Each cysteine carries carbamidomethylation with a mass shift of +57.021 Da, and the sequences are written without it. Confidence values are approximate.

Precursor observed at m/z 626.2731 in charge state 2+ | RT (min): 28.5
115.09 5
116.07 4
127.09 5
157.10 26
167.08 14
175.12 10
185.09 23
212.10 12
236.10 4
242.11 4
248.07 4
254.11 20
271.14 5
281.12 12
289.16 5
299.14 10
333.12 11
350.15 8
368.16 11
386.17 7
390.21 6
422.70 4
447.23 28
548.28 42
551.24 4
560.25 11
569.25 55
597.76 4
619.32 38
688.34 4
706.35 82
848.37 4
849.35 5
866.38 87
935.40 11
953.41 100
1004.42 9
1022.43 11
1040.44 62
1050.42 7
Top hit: GGPSSCSATGTNR, very high
Calculated mass: 1250.5310 Da; Intensity explained: 89%; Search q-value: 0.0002; Protein's organism: Achromobacter lyticus; Observed mass: 1250.532 Da; Order taken from the database: none
Matched peaks: 157.10 [internal PS-CO]; 167.08 [internal PS-H2O]; 175.12 [y1]; 185.09 [internal PS]; 212.10 [b3]; 242.11 [internal GPS]; 248.07 [internal SC]; 271.14 [a4]; 281.12 [b4-H2O]; 289.16 [y2]; 299.14 [b4]; 368.16 [b5-H2O]; 386.17 [b5]; 390.21 [y3]; 447.23 [y4]; 548.28 [y5]; 560.25 [y11-H2O 2+]; 569.25 [y11 2+]; 597.76 [y12 2+]; 619.32 [y6]; 688.34 [y7-H2O]; 706.35 [y7]; 848.37 [y8-H2O]; 849.35 [y8-NH3]; 866.38 [y8]; 935.40 [y9-H2O]; 953.41 [y9]; 1022.43 [y10-H2O]; 1040.44 [y10]

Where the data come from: The sample was digested using trypsin. Fragmentation was carried out by HCD, with Orbitrap Exploris 480 as the instrument.